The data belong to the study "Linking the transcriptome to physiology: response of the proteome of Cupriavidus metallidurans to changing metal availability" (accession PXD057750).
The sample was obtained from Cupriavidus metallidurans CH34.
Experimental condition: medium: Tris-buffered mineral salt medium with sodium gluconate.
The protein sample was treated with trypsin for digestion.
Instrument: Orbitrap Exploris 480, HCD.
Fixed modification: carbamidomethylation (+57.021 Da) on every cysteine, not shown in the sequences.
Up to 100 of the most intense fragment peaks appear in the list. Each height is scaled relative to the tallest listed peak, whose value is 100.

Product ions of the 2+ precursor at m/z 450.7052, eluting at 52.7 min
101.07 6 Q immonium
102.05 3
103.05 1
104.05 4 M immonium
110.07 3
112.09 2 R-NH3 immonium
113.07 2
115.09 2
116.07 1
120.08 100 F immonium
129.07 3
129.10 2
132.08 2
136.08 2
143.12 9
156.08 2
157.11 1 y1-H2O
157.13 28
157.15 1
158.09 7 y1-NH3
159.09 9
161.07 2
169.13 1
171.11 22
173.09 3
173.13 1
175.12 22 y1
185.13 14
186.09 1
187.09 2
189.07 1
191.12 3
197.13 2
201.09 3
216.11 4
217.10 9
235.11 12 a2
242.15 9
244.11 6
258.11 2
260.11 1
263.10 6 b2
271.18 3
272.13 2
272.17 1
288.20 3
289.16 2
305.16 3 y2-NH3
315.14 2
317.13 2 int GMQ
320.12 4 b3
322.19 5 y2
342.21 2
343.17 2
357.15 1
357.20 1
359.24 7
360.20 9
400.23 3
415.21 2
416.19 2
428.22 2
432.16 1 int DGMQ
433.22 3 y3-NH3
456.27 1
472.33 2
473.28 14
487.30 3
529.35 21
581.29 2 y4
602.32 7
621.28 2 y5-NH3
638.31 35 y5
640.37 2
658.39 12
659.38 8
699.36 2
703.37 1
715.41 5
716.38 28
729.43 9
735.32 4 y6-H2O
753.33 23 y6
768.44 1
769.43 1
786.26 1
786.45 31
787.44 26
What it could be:
- FDGMQFR [confident, 99%]
Theoretical neutral mass: 899.3960 Da
Neutral mass: 899.396 Da
Stretches of unproven order: M4-Q5